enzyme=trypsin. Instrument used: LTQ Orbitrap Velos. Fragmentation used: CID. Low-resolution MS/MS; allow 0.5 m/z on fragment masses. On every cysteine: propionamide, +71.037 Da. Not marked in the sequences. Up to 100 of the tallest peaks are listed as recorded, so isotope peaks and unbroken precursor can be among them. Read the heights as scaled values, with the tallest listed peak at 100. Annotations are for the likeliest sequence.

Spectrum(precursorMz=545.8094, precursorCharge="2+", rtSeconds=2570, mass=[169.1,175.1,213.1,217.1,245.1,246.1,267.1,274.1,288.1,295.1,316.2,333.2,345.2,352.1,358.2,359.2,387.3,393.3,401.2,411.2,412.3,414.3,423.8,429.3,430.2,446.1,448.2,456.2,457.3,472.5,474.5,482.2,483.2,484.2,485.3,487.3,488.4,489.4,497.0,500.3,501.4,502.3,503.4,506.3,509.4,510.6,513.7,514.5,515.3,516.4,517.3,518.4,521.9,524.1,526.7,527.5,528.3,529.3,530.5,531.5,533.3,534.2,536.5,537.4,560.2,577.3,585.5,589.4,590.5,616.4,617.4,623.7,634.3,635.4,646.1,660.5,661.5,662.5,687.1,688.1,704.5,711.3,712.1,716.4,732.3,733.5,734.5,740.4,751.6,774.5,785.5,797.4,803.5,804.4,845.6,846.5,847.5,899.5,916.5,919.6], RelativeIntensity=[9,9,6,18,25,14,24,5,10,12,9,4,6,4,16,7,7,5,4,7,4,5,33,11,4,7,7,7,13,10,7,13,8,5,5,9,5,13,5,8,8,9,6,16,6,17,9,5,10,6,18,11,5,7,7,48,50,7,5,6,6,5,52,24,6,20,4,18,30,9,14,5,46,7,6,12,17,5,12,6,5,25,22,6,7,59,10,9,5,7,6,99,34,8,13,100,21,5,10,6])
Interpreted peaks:
ion	m/z
y1	175.1
y2	246.1
y3	359.2
y4	506.3
y5	634.3
y6	733.5
y7	846.5
y7^2	423.8
y8^2	489.4
b2	245.1
b3	358.2
b4	457.3
b5	585.5
b6	732.3
b7	845.6
b8	916.5
y6-17	716.4
b8-17	899.5
a2	217.1
a4	429.3
prec-18^2	536.5
y5+i	635.4
y6+i	734.5
y7+i	847.5
Potential peptides:
1. IMIVQM[Oxidation]LAR [99%]
Calculated mass: 1089.6039 Da
Intensity explained: 37%
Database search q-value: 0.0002
Neutral mass: 1089.604 Da
Stretches of unproven order: none